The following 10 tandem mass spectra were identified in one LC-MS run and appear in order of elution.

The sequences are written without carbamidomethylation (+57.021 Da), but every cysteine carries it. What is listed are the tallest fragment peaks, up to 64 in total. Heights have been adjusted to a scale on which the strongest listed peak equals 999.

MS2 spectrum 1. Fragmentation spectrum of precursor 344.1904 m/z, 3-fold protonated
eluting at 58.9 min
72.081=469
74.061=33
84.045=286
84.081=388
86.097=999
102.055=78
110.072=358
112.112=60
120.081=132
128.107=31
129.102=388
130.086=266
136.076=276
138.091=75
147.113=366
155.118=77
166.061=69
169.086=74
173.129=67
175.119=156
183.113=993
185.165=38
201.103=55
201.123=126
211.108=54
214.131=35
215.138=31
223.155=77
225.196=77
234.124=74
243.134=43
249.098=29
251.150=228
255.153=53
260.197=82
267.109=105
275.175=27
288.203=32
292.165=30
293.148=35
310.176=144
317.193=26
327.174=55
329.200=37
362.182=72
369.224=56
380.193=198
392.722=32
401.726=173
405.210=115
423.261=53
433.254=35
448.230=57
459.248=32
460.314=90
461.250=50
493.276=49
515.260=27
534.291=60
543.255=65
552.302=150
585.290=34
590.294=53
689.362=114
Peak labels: immonium V 72.081, y1++ 74.061, immonium E-H2O 84.045, immonium K-NH3 84.081, immonium L/I 86.097, a1 102.055, immonium H 110.072, y1-H2O 129.102, y1-NH3 130.086, immonium Y 136.076, y1 147.113, a2 201.123, b2-H2O 211.108, int. EL-CO 215.138, int. LH-CO 223.155, int. EL 243.134, int. HE-H2O 249.098, int. LH 251.150, int. HE 267.109, y2-H2O 292.165, y2-NH3 293.148, y2 310.176, int. LHE-H2O 362.182, int. LHE 380.193, y6-H2O++ 392.722, y6++ 401.726, y3 423.261, b4-H2O 461.250, int. LHEL 493.276, y4-H2O 534.291, int. HELY 543.255, y4 552.302, b5-H2O 590.294, y5 689.362
ID: EVLHELYK
Assignment confidence: very strong

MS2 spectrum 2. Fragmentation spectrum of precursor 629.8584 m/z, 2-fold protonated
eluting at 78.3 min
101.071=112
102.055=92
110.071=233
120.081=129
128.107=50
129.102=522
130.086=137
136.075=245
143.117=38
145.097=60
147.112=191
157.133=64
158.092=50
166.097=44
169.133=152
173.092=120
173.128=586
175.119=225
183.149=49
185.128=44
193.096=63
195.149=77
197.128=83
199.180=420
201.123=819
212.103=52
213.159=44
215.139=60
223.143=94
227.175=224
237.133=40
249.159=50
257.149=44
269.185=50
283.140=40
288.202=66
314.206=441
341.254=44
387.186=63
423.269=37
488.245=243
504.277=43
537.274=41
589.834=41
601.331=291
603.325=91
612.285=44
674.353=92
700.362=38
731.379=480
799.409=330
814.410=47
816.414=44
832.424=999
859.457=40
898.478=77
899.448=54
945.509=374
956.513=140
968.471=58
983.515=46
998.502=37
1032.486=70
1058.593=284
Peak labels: y1-NH3 158.092, a2 173.128, y1 175.119, int. IT-H2O 197.128, int. LI-CO 199.180, b2 201.123, int. VL 213.159, int. IT 215.139, int. LI 227.175, b3 314.206, y6 603.325, y7 674.353, y8 731.379, y9-H2O 814.410, y9 832.424, y10 945.509, y11 1058.593
ID: TVLITGANSGLGR
Assignment confidence: very strong

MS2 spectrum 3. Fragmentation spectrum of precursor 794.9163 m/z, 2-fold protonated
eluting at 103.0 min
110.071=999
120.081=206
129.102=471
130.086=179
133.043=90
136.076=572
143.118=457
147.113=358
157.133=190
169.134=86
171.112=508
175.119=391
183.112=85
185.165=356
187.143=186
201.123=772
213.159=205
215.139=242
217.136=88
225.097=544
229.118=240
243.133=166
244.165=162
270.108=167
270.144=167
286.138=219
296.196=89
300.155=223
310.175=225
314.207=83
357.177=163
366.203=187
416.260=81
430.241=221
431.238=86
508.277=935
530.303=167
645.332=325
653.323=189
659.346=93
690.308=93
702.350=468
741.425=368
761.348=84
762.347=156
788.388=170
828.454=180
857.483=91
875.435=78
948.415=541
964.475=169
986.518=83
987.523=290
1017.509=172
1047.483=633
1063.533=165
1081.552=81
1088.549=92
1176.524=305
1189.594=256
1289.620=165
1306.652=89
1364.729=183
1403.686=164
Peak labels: immonium H 110.071, y1-H2O 129.102, y1-NH3 130.086, immonium Y 136.076, y1 147.113, b2 225.097, int. SLI-H2O 296.196, y2 310.175, int. SLI 314.207, y4 508.277, b6 653.323, b9-H2O 964.475, b10-H2O 1063.533, b10 1081.552, y12 1364.729
ID: HSSLIDIESVPTYK
Assignment confidence: strong

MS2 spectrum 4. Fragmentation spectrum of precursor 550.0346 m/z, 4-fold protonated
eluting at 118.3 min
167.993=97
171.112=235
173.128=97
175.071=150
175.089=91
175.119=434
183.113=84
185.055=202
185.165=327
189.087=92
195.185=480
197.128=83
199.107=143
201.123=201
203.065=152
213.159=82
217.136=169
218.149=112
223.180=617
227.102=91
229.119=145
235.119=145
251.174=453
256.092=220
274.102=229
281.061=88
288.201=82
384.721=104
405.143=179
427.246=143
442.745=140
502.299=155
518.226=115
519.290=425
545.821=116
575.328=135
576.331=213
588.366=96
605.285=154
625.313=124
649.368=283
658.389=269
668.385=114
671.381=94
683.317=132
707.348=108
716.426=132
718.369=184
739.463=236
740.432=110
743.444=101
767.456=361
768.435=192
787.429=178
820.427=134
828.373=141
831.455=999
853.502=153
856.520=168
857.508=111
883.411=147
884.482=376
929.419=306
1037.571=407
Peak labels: a2 175.071, b2-H2O 185.055, y2-NH3 201.123, b2 203.065, y2 218.149, b3-H2O 256.092, b3 274.102, b4 405.143, y8++ 427.246, b5 518.226, y10++ 519.290, y6 588.366, y7 716.426, y10 1037.571
ID: DSAMIDDTVVIPSHQVSALAK
Assignment confidence: strong
Likely co-fragmented peptide: GPLRPFVPEQELLR/3 at m/z 550.98, with y1 175.119, y2 288.201, y5 658.389, b6 668.385, b7 767.456, y6 787.429, y7 884.482

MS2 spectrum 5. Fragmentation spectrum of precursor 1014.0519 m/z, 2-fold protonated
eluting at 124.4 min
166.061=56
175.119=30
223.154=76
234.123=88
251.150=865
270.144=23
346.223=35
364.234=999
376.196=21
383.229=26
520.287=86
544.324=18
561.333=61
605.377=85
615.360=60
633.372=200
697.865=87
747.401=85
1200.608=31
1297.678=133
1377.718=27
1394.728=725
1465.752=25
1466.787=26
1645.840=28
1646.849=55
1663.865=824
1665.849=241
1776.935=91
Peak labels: y1 175.119, a2 223.154, b2 251.150, int. PTA 270.144, b3-H2O 346.223, b3 364.234, int. LPTA 383.229, b5-H2O 544.324, y5 561.333, a6 605.377, b6-H2O 615.360, b6 633.372, y13++ 697.865, y7 747.401, y11 1200.608, y12 1297.678, y13-NH3 1377.718, y13 1394.728, y14 1465.752, y16-H2O 1645.840, y16-NH3 1646.849, y16 1663.865, y17 1776.935
ID: LHLPTAPPPLNEGESLVSR
Assignment confidence: very strong

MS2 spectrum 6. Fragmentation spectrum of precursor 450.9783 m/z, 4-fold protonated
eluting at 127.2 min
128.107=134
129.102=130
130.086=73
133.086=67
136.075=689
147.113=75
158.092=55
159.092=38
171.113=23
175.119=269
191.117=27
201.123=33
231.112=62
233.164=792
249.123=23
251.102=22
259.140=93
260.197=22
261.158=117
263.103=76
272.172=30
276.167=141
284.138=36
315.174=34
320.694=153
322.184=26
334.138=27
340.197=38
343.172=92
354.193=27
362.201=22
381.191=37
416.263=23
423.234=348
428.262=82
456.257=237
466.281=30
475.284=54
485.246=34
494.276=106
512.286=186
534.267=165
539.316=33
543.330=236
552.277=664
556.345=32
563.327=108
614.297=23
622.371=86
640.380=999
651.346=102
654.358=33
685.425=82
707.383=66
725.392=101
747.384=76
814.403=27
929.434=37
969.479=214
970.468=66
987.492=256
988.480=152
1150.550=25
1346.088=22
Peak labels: immonium Y 136.075, y1-NH3 158.092, y1 175.119, int. FT-H2O 231.112, int. FT 249.123, y2-NH3 259.140, int. FD 263.103, y2 276.167, a3 315.174, int. AFD 334.138, b3 343.172, b7-H2O++ 354.193, y3 423.234, a4 428.262, b4 456.257, b9-H2O++ 485.246, y4-H2O 534.267, y4 552.277, y5 651.346, b6 654.358, b7-H2O 707.383, b7 725.392, y6 814.403, y7 929.434, b9-H2O 969.479, b9-NH3 970.468, b9 987.492, b10 1150.550
ID: GRELPTAFDYVEFTR
Assignment confidence: very strong

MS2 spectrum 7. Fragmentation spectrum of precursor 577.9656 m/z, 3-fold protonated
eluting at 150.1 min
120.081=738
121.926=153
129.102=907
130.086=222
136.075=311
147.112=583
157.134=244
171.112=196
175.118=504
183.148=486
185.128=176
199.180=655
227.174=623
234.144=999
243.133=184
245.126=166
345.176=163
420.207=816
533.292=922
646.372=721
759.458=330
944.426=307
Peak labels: y1-H2O 129.102, y1-NH3 130.086, y1 147.112, int. IA-CO 157.134, int. LG 171.112, int. IA 185.128, a2 199.180, b2 227.174, y2 234.144, int. EL 243.133, y3-H2O 345.176, y4 420.207, y5 533.292, y6 646.372, y7 759.458
ID: LIANDDMAELLLGESK
Assignment confidence: strong

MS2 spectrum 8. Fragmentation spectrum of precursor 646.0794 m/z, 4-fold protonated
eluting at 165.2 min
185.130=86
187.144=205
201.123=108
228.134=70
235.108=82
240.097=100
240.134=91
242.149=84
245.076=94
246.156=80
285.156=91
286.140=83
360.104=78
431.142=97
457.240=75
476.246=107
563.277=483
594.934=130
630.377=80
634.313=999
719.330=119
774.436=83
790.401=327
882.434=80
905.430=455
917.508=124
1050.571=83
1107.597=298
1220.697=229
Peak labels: b3 285.156, b5 457.240, b7 719.330, y6 774.436, y8 1050.571, y9 1107.597, y10 1220.697
ID: VGQTAFDVADEDILGYLEELQKK
Assignment confidence: strong

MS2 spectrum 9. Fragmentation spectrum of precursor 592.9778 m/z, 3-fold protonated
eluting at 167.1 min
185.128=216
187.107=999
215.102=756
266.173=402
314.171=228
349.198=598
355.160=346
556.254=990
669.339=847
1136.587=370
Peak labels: int. LA 185.128, a2 187.107, b2 215.102, int. LAE 314.171, int. PEQ 355.160, y4 556.254, y5 669.339, y9 1136.587
ID: DVLAEIPEQLLSYMR
Assignment confidence: strong

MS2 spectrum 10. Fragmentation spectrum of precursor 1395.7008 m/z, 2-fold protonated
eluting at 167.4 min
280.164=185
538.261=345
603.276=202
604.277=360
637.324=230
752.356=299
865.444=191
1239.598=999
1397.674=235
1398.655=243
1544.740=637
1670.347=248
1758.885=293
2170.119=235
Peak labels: y4 538.261, int. PNYLD 603.276, b6-H2O 604.277, y5 637.324, y6 752.356, y7 865.444, y10 1239.598, y12 1397.674, y13 1544.740, y15 1758.885
ID: SQTTGFPSLITIFSAPNYLDVYNNK
Assignment confidence: strong

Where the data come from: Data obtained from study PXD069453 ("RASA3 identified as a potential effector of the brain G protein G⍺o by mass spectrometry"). Origin (species): Mus musculus. Whole brain lysate pretreated with GDP or GTPγS; anti-Gαo or control IgG crosslinked-bead IP; short SDS-PAGE gel plug, in-gel trypsin digestion; nanoACQUITY UPLC C18, Q Exactive Plus DDA HCD. Sample conditions: material: whole brain lysate immunoprecipitate; treatment: anti-Gαo IP, GTPγS; dose: 100 µM nucleotide; extract: gel plug in-gel tryptic digest. Digest: trypsin. For these measurements the instrument was Q Exactive Plus.